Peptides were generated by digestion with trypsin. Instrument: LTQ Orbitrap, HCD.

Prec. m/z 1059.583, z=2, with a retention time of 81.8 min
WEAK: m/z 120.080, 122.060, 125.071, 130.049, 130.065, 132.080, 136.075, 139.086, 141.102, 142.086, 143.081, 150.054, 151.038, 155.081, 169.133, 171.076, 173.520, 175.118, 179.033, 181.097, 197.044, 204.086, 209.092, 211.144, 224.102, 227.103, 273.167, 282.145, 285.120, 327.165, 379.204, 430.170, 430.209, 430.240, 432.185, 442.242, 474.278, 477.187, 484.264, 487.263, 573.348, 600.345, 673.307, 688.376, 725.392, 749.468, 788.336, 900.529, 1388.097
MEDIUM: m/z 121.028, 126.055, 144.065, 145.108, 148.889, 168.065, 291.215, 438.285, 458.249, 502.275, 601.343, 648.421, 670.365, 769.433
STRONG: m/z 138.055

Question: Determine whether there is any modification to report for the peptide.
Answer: Yes. Modification entry: an iTRAQ 4-plex tag on the N-terminus and an iTRAQ 4-plex tag on K17.

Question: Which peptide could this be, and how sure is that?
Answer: [iTRAQ4plex]-QTQVSVLPEGGETPLFK[iTRAQ4plex]
Assignment confidence: 0.99
Competing matches: none close

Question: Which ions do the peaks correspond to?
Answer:
* 120.080 = imm F
* 145.108 = tag ion
* 273.167 = b1+
* 291.215 = y1+
* 438.285 = y2+
* 474.278 = a3+
* 484.264 = b3-H2O+
* 502.275 = b3+
* 573.348 = a4+
* 601.343 = b4+
* 648.421 = y4+
* 670.365 = b5-H2O+
* 688.376 = b5+
* 749.468 = y5+
* 769.433 = b6-H2O+
* 900.529 = b7+

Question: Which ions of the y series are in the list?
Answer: y1, y2, y4 and y5.

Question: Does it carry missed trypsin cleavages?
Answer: None were missed.